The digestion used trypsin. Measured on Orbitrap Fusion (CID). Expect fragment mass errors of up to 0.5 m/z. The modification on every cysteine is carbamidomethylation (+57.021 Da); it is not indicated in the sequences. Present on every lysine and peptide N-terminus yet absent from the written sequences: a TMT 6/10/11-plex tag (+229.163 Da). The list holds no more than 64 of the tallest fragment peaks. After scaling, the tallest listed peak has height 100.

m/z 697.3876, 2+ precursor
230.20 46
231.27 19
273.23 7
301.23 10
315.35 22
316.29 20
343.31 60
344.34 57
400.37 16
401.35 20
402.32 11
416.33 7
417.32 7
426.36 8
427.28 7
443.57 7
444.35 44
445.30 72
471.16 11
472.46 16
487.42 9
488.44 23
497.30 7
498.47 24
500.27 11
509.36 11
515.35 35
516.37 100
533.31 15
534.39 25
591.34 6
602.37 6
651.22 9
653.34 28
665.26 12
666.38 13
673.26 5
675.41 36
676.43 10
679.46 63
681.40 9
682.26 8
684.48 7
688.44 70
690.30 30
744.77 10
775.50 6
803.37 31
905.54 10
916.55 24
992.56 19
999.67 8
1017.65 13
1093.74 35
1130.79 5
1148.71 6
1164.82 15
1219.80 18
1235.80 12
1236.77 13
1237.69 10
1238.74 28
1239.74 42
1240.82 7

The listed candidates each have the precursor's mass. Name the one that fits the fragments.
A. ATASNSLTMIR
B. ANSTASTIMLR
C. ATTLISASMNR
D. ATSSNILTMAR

The answer is ATSSNILTMAR, option D.

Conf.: 0.99
Peak assignments:
ion	m/z
a1	273.23
b1	301.23
b3-H2O	471.16
y5	591.34
b5-NH3	673.26
p-H2O 2+	688.44
b5	690.30
a6	775.50
b6	803.37
y8	905.54
b7	916.55
y9	992.56
b8-H2O	999.67
b8	1017.65
y10	1093.74
b9-H2O	1130.79
b9	1148.71
b10	1219.80